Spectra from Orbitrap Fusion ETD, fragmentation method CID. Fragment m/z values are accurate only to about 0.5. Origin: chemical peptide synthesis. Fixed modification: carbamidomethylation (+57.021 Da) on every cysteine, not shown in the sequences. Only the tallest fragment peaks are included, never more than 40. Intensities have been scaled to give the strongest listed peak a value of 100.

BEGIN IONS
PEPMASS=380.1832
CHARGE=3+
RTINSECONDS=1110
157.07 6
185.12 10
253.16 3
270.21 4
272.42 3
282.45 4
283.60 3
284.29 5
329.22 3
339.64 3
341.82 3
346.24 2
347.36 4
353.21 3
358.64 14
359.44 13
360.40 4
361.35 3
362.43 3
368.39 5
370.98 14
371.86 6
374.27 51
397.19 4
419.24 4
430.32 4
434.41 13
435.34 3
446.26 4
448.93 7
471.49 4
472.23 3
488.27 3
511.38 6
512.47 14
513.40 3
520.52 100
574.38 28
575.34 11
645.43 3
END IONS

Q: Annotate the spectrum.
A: y3 = 397.19 | y5^2 = 346.24 | y8^2 = 520.52 | parent-H2O^3 = 374.27

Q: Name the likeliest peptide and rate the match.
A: VPHNFM(+15.99)YSK
Chance of being right: 0.90

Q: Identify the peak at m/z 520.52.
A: At m/z 520.52: y8^2, corresponding to the last 8 residues (PHNFMYSK), charge 2+.

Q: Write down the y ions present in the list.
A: y3, y5 and y8.

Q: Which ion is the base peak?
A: m/z 520.52 is identified as y8^2, representing the last 8 residues (PHNFMYSK), charge 2+.